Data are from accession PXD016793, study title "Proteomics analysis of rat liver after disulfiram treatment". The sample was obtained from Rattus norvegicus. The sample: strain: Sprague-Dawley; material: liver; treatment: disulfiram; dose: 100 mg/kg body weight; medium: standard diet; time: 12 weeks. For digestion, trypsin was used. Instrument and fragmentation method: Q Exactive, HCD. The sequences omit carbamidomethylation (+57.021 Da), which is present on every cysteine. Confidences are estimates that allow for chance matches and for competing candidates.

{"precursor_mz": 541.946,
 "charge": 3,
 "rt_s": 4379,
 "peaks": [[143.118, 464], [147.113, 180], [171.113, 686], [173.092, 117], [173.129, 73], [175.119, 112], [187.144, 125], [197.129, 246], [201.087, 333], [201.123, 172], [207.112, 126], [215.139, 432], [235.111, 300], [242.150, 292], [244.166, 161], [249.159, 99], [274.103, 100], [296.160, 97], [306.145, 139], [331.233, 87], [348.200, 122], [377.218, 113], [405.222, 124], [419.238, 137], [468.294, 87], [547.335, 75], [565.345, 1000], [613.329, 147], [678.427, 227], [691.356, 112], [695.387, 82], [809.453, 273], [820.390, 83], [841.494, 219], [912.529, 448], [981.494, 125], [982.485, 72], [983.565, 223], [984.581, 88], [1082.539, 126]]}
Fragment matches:
147.113: y1 +K
613.329: y5
809.453: y7 +PV
405.222: y7++
981.494: y9 +GD
1082.539: y10 +T
691.356: y13++ +AEV
296.160: b3-H2O
215.139: a2
Call: EIAEVTGDPVHESLK
Match probability: 0.90
Mods: none | Elemental formula: C70H114N18O26 | Monoisotopic mass: 1622.8152 Da | Bonds covered: 6 of 14 | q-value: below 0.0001 | From protein: Malonyl-CoA decarboxylase, mitochondrial (Mlycd, Q920F5) | Protein positions: 361-375 | Protein's organism: Rattus norvegicus | Precursor neutral mass: 1622.816 Da
Probable co-eluting peptide: VAAYIPHLAK [z=2] - b2 171.113, b3 242.150, y3 331.233, y4 468.294, y5 565.345, y6 678.427, y7 841.494, y8 912.529, y9 983.565